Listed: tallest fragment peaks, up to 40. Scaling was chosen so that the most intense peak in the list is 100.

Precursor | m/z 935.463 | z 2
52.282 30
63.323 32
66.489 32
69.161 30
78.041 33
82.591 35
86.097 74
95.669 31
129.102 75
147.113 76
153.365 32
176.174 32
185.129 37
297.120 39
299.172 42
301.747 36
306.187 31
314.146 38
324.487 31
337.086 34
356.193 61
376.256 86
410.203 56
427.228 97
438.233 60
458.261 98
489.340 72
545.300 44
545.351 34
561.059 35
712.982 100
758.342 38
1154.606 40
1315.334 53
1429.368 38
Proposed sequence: IANGASGSSGSTEFDLTKK (very likely)
Chemical formula: C78H128N22O31; Intensity explained: 47%; Bond coverage: 7 of 18; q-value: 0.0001; From protein: Large subunit ribosomal protein L3 (CNAG_01884, J9VXE8); Position in protein: 286-304; Order not shown by the fragments: I1-A2, S6-D15, T17-K18
Fragment annotation: internal DLTK at 458.261, b5 at 427.228, y3 at 376.256, y1 at 147.113, y1-18 at 129.102, imm. L/I at 86.097, y4 at 489.340, b4 at 356.193, b5-17 at 410.203, b3 at 299.172, internal ANGA at 314.146, b2 at 185.129

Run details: The specimen is from Cryptococcus neoformans VNI. Sample conditions: strain: clinical isolate 2807 (VNI); material: cytoplasmic protein extract of yeast cells; medium: minimal medium. Proteolysis was carried out with trypsin. The mass spectrometer used for acquisition was Q Exactive HF.